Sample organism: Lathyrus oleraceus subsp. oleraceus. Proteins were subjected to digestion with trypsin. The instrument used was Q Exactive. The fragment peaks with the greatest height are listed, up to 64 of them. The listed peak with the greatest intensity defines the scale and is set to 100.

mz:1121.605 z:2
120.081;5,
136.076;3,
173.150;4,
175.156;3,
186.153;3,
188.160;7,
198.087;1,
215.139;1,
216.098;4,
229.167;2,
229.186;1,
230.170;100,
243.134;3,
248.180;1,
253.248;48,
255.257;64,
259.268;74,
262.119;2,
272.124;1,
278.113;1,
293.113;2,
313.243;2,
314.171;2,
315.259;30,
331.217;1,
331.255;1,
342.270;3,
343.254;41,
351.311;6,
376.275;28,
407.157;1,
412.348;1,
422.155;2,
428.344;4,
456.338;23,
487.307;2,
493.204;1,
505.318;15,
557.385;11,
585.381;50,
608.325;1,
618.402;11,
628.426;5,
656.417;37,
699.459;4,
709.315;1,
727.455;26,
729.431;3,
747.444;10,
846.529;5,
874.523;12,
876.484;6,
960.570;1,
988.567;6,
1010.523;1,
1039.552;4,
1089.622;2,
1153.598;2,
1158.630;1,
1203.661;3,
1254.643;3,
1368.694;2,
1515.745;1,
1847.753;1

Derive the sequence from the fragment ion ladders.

For the precursor at m/z 1121.605 in charge state 2+, the neutral mass is 2241.195 Da.

y-ion ladder, read starting at the C-terminus, from H2O plus a proton (19.018):
y1 376.275: +357.257 = K(+229.16)
y2 505.318: +129.043 = E
y3 618.402: +113.084 = L/I
y4 747.444: +129.042 = E
y5 876.484: +129.040 = E
y6 1039.552: +163.068 = Y
y7 1153.598: +114.046 = N
y8 1254.643: +101.045 = T
y9 1368.694: +114.051 = N
y10 1515.745: +147.051 = F
The last y ion falls 726.46 short of MH+, which corresponds to unidentified residues

Stepping through the b ions from the N-terminus, beginning from a proton (1.007):
b1 343.254: +342.247 = L/I with the terminal +229.16
b2 456.338: +113.084 = L/I
b3 585.381: +129.043 = E
b4 656.417: +71.036 = A
b5 727.455: +71.038 = A
b6 874.523: +147.068 = F
b7 988.567: +114.044 = N
b8 1089.622: +101.055 = T
b9 1203.661: +114.039 = N

The sequence assigned to this spectrum is (tmt)-ILEAAFNTNYEEIEK(tmt), and its computed mass is 2241.193 Da. The mass differences alone cannot distinguish L from I.

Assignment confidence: 99%
Identified fragments: 120.081: Imm-F, 136.076: Imm-Y, 198.087: internal-NT-H2O, 215.139: internal-LE-CO, 216.098: internal-NT, 230.170: cleaved tag, 243.134: internal-LE, 262.119: internal-FN, 272.124: internal-EAA, 278.113: internal-NY, 293.113: internal-YE, 314.171: internal-LEA, 315.259: a1, 343.254: b1, 376.275: y1, 407.157: internal-NYE, 422.155: internal-YEE, 428.344: a2, 456.338: b2, 487.307: y2-H2O, 493.204: internal-NTNY, 505.318: y2, 557.385: a3, 585.381: b3, 618.402: y3, 628.426: a4, 656.417: b4, 699.459: a5, 727.455: b5, 729.431: y4-H2O, 747.444: y4, 846.529: a6, 874.523: b6, 876.484: y5, 960.570: a7, 988.567: b7, 1039.552: y6, 1089.622: b8, 1153.598: y7, 1203.661: b9, 1254.643: y8, 1368.694: y9, 1515.745: y10